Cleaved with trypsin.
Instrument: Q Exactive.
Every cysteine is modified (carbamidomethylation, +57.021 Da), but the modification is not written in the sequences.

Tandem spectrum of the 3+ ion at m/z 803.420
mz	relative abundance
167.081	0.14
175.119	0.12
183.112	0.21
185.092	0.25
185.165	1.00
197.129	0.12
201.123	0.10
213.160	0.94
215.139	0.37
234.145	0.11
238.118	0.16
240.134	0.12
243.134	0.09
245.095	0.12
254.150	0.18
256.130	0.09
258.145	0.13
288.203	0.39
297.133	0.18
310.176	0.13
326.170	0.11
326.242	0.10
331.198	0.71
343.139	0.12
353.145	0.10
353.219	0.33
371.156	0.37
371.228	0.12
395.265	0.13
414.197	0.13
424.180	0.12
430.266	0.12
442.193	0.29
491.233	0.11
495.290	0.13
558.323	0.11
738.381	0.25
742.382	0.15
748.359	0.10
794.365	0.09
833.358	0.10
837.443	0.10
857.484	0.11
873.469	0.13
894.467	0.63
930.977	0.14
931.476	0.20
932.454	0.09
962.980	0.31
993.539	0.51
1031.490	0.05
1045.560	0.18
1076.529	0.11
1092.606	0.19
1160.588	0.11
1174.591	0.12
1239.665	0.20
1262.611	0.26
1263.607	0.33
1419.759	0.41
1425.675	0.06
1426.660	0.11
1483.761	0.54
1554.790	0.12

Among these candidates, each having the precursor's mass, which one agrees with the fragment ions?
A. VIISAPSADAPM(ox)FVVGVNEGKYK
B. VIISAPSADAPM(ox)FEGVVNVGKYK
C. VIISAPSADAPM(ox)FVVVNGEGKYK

A. How many b and y ions match? 14 for A, 10 for B and 12 for C.

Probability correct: 99%
Interpreted peaks:
* 185.17 = a2
* 213.16 = b2
* 894.47 = y8
* 1483.76 = y13
* 993.54 = y9
* 1419.76 = y13-CH4SO
* 371.16 = internal PSAD
* 962.98 = y18²⁺
* 442.19 = internal PSADA
* 738.38 = y6
* 931.48 = y18-CH4SO²⁺ isotope
* 1239.67 = y11
* 1092.61 = y10
* 238.12 = internal SAP-H2O
* 742.38 = y13²⁺
* 930.98 = y18-CH4SO²⁺
* 495.29 = y4
* 310.18 = y2
* 395.27 = b4-H2O
* 1554.79 = y14
* 491.23 = internal PM(ox)FV
* 326.24 = b3
* 837.44 = y7
* 256.13 = internal SAP